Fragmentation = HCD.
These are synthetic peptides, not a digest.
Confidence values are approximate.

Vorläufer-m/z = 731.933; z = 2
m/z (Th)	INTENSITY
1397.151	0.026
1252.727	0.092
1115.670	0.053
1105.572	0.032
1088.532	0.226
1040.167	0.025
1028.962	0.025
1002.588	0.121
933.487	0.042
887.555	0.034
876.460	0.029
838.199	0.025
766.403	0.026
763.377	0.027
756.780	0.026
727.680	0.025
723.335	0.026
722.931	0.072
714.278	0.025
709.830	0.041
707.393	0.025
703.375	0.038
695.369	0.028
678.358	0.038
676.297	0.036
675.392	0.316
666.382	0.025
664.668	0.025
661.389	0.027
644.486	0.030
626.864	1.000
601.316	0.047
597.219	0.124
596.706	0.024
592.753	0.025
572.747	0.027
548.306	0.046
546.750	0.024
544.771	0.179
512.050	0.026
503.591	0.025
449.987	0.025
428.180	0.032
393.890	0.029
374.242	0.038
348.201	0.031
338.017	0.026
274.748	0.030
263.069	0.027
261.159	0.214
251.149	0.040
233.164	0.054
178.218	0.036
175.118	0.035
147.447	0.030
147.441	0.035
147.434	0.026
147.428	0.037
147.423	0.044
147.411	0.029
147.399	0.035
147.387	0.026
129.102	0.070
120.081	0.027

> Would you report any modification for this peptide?
No, there is none to report.

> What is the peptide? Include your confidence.
IPHLDLLITATQK
Posterior probability: 99%

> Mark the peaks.
ion	m/z
y1-H2O+	129.102
int(HL)	251.149
b3+	348.201
y5+	548.306
y11++	626.864
y6+	661.389
y12-H2O++	666.382
y12++	675.392
precursor-H2O++	722.931
y8+	887.555
y9+	1002.588
y10+	1115.670
y11+	1252.727

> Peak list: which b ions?
b3.

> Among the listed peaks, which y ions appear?
y5, y6, y8, y9, y10, y11 and y12.

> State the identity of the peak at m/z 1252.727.
The signal at m/z 1252.727 is annotated y11+: the last 11 residues (HLDLLITATQK), charge 1+.